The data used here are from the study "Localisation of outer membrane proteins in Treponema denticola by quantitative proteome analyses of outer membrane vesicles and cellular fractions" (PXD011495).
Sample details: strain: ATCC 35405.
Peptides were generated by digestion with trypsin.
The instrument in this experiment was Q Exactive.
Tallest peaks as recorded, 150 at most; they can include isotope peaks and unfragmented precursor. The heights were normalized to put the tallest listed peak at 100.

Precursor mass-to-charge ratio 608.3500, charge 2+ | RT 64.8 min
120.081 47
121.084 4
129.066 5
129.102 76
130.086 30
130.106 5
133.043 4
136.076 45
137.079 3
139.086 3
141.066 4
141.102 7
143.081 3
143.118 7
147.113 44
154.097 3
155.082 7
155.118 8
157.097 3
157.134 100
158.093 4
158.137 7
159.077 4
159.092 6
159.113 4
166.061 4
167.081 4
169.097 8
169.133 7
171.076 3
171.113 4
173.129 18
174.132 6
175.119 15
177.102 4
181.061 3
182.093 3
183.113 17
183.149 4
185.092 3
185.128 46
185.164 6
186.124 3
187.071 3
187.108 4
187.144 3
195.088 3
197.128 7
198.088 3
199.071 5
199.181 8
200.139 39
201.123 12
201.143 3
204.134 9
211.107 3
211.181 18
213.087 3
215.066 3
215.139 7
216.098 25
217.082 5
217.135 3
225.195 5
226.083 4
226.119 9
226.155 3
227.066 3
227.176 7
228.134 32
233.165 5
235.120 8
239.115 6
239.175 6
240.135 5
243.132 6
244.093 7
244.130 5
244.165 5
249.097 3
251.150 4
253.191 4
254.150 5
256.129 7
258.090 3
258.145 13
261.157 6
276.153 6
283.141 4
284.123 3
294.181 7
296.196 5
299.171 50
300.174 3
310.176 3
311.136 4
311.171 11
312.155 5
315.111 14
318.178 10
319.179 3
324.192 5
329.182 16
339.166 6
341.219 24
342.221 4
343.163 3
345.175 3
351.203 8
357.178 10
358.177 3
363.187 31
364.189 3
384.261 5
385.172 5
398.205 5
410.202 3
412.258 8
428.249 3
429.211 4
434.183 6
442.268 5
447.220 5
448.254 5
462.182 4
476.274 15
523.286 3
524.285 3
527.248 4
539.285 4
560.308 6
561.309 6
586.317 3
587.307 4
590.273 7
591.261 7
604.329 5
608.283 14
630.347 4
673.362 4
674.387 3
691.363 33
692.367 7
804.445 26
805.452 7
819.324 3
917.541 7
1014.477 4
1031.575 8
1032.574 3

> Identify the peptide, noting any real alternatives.
AINLISQISEK (firm)

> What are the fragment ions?
| m/z | ion |
|---|---|
| 129.10 | y1-H2O |
| 130.09 | y1-NH3 |
| 130.11 | y1-H2O M+1 |
| 147.11 | y1 |
| 157.13 | a2 |
| 158.14 | a2 M+1 |
| 185.13 | b2 |
| 258.15 | y2-H2O |
| 276.15 | y2 |
| 299.17 | b3 |
| 300.17 | b3 M+1 |
| 311.17 | ISQ-H2O internal |
| 329.18 | ISQ internal |
| 341.22 | INL internal |
| 342.22 | INL internal M+1 |
| 345.18 | y3-H2O |
| 363.19 | y3 |
| 364.19 | y3 M+1 |
| 384.26 | a4 |
| 412.26 | b4 |
| 428.25 | NLIS internal |
| 442.27 | LISQ internal |
| 476.27 | y4 |
| 586.32 | y5-H2O |
| 587.31 | y5-NH3 |
| 604.33 | y5 |
| 691.36 | y6 |
| 692.37 | y6 M+1 |
| 804.45 | y7 |
| 805.45 | y7 M+1 |
| 917.54 | y8 |
| 1031.58 | y9 |
| 1032.57 | y9 M+1 |

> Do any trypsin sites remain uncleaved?
None were missed.

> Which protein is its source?
Fic family protein (TDE_2641, Q73JD4), residues 13 to 23.

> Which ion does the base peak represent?
The peak at m/z 157.134 is the ion a2, which here means the first 2 residues (AI), charge 1+, minus CO.

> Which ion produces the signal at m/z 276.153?
The m/z 276.153 peak is y2, meaning the last 2 residues (EK), charge 1+.